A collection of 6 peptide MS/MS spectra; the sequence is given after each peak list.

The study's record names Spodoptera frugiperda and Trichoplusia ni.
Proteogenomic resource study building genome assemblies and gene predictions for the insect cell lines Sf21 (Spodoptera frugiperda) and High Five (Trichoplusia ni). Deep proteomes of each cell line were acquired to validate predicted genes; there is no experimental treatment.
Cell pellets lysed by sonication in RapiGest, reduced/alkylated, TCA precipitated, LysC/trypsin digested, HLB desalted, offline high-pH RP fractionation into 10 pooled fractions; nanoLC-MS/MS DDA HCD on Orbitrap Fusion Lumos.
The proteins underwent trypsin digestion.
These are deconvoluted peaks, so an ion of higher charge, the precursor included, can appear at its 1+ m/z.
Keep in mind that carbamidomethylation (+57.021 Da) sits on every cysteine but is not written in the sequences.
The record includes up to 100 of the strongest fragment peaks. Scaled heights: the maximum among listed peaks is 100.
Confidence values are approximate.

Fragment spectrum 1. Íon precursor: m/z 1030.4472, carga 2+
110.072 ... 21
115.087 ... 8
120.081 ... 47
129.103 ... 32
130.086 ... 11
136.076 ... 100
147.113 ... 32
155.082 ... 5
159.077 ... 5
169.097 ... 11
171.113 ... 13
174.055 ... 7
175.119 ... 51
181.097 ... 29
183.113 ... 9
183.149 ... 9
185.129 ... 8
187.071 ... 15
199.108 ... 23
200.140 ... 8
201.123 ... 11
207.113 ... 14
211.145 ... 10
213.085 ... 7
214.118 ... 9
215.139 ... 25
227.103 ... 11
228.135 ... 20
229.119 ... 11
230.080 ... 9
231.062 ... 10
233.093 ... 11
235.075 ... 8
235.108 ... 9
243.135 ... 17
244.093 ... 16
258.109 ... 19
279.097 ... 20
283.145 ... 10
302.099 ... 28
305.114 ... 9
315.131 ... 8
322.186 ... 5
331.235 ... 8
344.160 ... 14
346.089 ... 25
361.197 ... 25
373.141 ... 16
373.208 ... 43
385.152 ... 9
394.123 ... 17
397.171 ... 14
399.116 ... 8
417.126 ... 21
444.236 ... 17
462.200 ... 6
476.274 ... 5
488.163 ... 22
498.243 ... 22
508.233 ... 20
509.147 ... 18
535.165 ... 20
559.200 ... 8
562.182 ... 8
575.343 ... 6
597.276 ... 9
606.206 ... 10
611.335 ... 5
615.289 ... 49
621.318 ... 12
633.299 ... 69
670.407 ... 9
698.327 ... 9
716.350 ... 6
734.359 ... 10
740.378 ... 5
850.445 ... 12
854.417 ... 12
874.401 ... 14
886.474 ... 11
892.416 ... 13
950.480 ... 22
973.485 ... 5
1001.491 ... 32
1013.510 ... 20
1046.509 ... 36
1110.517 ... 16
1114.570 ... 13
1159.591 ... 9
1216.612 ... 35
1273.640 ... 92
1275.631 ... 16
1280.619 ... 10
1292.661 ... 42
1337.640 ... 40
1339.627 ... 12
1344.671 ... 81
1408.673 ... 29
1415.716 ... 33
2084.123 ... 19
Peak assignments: y1 +R at 175.119, y2 +W at 361.197, y3 +M(ox) at 508.233, y4 +I at 621.318, y7 +SEL at 950.480, y8 +C at 1110.517, y10 +GL at 1280.619, y11 +G at 1337.640, y12 +A at 1408.673, b2 +YD at 279.097, b3 +D at 394.123, b4 +D at 509.147, y3-CH4SO at 444.236, y5-CH4SO at 670.407, y7-CH4SO at 886.474, y8-CH4SO at 1046.509, y9-CH4SO at 1159.591, y10-CH4SO at 1216.612, y11-CH4SO at 1273.640, y12-CH4SO at 1344.671, y13-CH4SO at 1415.716, b5-H2O at 562.182, int AAA at 214.118, int GGL at 228.135, int DAA at 258.109, int DDA at 302.099, int DDD at 346.089, int DDDA at 417.126, Imm-Y at 136.076
Top hit: YDDDAAAGGLCSELIM(ox)WR at M+1 - 0.98
Neutral mass: 2058.880 Da (M+1 peak)

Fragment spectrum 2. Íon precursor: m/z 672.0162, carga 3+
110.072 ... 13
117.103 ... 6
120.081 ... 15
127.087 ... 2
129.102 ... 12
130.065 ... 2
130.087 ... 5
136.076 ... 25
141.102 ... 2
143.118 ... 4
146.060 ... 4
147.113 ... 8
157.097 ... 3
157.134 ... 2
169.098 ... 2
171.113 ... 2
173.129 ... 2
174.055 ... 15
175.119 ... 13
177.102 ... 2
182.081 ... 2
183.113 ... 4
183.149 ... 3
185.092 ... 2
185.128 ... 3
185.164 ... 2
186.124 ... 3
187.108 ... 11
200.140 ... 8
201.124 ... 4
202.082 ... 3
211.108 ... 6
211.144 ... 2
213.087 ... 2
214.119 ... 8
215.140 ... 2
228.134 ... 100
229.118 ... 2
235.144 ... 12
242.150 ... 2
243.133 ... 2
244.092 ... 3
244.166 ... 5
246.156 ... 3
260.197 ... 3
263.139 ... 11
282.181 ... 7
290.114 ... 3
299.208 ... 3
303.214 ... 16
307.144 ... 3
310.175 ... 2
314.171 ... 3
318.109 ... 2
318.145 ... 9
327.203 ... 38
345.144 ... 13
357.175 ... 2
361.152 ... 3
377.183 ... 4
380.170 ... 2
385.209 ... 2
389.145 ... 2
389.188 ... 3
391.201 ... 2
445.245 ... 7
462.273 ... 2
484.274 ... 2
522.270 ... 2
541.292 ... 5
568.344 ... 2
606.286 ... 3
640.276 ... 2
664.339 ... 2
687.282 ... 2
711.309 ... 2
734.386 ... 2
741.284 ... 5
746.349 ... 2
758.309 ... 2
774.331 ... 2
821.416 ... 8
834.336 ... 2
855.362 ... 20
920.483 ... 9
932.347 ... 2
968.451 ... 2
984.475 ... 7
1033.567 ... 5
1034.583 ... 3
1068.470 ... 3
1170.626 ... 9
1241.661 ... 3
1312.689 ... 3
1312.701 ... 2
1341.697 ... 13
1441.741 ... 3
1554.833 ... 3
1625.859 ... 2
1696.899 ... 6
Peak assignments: y1 +R at 175.119, y2 +K at 303.214, y6 at 734.386, y7 +S at 821.416, y8 +V at 920.483, y9 +L at 1033.567, y10 +H at 1170.626, y11 +A at 1241.661, y12 +A at 1312.701, y13 +E at 1441.741, y14 +L at 1554.833, y15 +A at 1625.859, y16 +A at 1696.899, b2 +VW(diox) at 318.145, b3 +A at 389.188, Imm-H at 110.072
Top hit: VW(diox)AALEAAHLVSTTNDKR - 0.90
Mass error: -0.6 ppm
Neutral mass: 2013.027 Da

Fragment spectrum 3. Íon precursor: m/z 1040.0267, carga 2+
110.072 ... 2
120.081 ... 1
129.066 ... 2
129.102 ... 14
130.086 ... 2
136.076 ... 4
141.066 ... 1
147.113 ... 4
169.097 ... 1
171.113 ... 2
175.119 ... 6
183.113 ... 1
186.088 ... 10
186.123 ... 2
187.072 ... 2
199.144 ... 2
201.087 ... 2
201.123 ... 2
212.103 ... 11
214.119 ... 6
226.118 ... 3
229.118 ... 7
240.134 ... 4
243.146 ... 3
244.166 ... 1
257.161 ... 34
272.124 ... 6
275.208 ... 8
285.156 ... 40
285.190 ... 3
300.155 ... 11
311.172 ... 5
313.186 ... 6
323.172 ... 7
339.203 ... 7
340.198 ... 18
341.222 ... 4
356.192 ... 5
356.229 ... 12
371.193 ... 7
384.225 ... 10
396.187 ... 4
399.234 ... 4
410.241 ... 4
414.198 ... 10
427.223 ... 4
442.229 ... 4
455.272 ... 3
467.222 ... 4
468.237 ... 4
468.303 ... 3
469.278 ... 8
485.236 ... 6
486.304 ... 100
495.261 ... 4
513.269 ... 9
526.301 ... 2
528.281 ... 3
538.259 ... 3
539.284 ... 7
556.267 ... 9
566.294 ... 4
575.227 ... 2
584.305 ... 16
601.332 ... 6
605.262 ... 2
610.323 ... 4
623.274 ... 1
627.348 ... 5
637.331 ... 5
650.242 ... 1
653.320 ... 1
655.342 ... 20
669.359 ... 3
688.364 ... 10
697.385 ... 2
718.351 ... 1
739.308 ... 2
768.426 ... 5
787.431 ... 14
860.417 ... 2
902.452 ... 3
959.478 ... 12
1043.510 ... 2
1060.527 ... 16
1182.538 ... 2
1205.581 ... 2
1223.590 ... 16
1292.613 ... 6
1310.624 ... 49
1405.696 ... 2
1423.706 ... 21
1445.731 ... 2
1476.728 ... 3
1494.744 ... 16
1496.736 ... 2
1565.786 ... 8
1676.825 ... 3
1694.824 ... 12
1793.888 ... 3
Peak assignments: y1 +K at 147.113, y2 +K at 275.208, y4 +PN at 486.304, y5 +D at 601.332, y6 +S at 688.364, y7 +V at 787.431, y8 +D at 902.452, y9 +G at 959.478, y10 +T at 1060.527, y11 +Y at 1223.590, y12 +S at 1310.624, y13 +I at 1423.706, y14 +A at 1494.744, y15 +A at 1565.786, y16 +E at 1694.824, y17 +V at 1793.888, b2 +AG at 129.066, b3 +G at 186.088, b4 +V at 285.156, b5 +V at 384.225, b6 +E at 513.269, b7 +A at 584.305, b8 +A at 655.342, b9 +I at 768.426, y1-H2O at 129.102, y1-NH3 at 130.086, y4-NH3 at 469.278, y10-NH3 at 1043.510, y11-H2O at 1205.581, y12-H2O at 1292.613, y13-H2O at 1405.696, y14-H2O at 1476.728, y16-H2O at 1676.825, b6-H2O at 495.261, b7-H2O at 566.294, b8-H2O at 637.331, a4 at 257.161, a5 at 356.229, a8 at 627.348, int IS-H2O at 183.113, int VV at 199.144, int EA at 201.087, int IS at 201.123, int PN at 212.103, int GGV at 214.119, int VE at 229.118, int NK at 243.146, int EAA at 272.124, int VEA at 300.155, int GGVV at 313.186, int PNK at 340.198, int VEAA at 371.193, Imm-Y at 136.076
Top hit: AGGVVEAAISYTGDVSDPNKK at M+1 - 0.99
Neutral mass: 2078.039 Da (M+1 peak)

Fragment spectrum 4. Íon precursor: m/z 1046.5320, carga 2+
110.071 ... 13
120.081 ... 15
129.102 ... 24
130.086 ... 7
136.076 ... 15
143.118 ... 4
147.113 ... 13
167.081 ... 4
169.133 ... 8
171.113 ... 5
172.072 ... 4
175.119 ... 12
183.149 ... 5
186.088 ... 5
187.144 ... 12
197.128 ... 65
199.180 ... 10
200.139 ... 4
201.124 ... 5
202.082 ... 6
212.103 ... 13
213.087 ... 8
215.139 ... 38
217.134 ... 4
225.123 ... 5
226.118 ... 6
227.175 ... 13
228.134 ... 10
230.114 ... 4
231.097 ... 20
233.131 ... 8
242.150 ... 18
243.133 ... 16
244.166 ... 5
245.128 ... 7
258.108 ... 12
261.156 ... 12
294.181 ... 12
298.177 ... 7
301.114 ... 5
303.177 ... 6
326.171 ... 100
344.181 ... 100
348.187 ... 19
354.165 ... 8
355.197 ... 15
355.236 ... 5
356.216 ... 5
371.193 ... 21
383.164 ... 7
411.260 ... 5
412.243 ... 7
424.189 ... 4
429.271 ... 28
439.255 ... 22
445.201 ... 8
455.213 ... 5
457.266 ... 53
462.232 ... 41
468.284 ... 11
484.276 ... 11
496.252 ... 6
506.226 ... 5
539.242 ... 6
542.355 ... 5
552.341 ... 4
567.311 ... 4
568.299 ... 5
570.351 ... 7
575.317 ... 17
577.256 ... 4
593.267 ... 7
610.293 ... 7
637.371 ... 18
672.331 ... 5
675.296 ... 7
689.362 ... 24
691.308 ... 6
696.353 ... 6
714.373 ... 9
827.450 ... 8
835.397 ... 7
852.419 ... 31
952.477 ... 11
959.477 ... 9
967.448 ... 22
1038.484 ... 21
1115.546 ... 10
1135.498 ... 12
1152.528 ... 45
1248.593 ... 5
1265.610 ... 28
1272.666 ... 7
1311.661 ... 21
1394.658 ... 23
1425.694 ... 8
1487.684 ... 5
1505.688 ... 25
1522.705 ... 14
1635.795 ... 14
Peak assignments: y1 +K at 147.113, y2 +F at 294.181, y5 +PFV at 637.371, y8 +GEE at 952.477, y9 +Y at 1115.546, y11 +PV at 1311.661, y12 +N at 1425.694, b2 +VA at 171.113, b5 +PNN at 496.252, y1-H2O at 129.102, y1-NH3 at 130.086, a2 at 143.118, Imm-F at 120.081, Imm-Y at 136.076
Top hit: VAPNNGINPVYGEEPFVFK at M+1 - 0.90
Neutral mass: 2091.049 Da (M+1 peak)

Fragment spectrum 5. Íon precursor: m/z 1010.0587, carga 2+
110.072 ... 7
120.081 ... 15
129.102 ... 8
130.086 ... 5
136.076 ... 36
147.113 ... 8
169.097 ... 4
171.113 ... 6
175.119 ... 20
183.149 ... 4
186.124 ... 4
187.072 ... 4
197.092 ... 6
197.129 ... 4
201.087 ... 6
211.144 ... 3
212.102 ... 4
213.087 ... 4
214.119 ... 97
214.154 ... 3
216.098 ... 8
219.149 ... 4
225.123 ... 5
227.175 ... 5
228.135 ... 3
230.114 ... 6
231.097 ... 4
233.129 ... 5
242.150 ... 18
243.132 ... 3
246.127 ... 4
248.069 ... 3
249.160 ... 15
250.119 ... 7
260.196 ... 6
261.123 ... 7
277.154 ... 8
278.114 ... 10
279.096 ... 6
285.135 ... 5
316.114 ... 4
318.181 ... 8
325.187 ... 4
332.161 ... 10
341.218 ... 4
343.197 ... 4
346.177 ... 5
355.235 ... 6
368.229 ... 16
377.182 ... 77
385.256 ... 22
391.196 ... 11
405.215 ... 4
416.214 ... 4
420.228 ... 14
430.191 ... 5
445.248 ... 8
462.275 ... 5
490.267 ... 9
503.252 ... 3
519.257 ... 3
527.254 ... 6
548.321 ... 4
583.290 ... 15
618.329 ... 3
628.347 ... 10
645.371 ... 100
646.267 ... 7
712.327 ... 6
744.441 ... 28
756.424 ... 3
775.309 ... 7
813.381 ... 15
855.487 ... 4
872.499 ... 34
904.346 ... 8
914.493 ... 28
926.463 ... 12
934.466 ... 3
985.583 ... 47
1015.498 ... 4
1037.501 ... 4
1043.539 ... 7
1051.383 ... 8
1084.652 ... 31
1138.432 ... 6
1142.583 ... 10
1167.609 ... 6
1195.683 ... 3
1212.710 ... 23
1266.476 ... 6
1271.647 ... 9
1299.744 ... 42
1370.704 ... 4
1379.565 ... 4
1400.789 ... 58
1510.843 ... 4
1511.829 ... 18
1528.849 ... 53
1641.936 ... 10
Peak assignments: y1 +R at 175.119, y3 +PL at 385.256, y4 +Y at 548.321, y5 +P at 645.371, y6 +V at 744.441, y7 +Q at 872.499, y8 +I at 985.583, y9 +V at 1084.652, y10 +Q at 1212.710, y11 +S at 1299.744, y12 +T at 1400.789, y13 +Q at 1528.849, y14 +I at 1641.936, b2 +VN at 214.119, b3 +Y at 377.182, b4 +I at 490.267, b5 +Q at 618.329, b8 +TSQ at 934.466, y3-NH3 at 368.229, y5-NH3 at 628.347, y10-NH3 at 1195.683, y13-H2O at 1510.843, y13-NH3 at 1511.829, b2-NH3 at 197.092, a2 at 186.124, a4 at 462.275, int PL-CO at 183.149, int VP at 197.129, int PL at 211.144, int QT-H2O at 212.102, int IQ-CO at 214.154, int SQ at 216.098, int QV at 228.135, int QT at 230.114, int PY-CO at 233.129, int IQ at 242.150, int YI-CO at 249.160, int NY-CO at 250.119, int PY at 261.123, int YI at 277.154, int NY at 278.114, int QVP at 325.187, int QVI at 341.218, int IQT at 343.197, int NYI at 391.196, int YIQ at 405.215, int TSQV at 416.214, int NYIQ at 519.257, Imm-Y at 136.076
Top hit: VNYIQTSQVIQVPYPLR at M+1 - 0.99
Neutral mass: 2018.103 Da (M+1 peak)

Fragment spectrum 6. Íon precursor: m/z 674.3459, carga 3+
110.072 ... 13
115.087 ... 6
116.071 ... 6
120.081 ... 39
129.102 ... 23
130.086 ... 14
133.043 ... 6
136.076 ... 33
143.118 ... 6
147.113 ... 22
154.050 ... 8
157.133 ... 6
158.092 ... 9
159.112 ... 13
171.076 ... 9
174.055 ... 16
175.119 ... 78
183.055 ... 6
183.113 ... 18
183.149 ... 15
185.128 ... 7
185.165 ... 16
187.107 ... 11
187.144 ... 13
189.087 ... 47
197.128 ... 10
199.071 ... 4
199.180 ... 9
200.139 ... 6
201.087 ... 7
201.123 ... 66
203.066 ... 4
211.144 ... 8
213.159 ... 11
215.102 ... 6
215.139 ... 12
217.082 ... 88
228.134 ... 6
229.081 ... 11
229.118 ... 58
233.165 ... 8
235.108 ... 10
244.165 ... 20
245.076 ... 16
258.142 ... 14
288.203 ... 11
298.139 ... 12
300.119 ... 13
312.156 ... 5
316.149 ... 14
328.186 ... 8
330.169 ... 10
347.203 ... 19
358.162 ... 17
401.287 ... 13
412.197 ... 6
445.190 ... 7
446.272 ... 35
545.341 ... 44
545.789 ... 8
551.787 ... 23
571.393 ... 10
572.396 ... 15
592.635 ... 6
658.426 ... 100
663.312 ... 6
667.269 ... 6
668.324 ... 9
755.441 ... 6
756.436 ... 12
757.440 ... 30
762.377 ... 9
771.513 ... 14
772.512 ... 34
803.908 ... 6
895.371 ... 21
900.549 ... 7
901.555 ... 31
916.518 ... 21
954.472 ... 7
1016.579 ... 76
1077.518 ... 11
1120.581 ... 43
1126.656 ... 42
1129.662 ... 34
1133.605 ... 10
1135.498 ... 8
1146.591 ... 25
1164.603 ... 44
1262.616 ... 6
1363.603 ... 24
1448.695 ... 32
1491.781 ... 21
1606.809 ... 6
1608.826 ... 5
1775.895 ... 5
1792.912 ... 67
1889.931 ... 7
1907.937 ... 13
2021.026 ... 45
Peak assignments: y1 +R at 175.119, y3 +AT at 347.203, y4 +V at 446.272, y5 +V at 545.341, y6 +I at 658.426, y9 +GSN at 916.518, y11 +PL at 1126.656, y14 +VLD(ca) at 1491.781, y15 +D at 1606.809, y15(2+) at 803.908, y17 +SV at 1792.912, y18 +D at 1907.937, y18(2+) at 954.472, b2 +ID at 229.118, b3 +S at 316.149, b8 at 895.371, b13 at 1363.603, y1-NH3 at 158.092, y7-NH3 at 755.441, y17-NH3 at 1775.895, y18-H2O at 1889.931, b3-H2O at 298.139, a2 at 201.123, parent at 2021.026, int LGS at 258.142, int DVL at 328.186
Top hit: IDSVDVLDPLGSNIVVATR + a calcium ion in place of two protons (+37.947 Da) (site open) - 0.90
Neutral mass: 2020.016 Da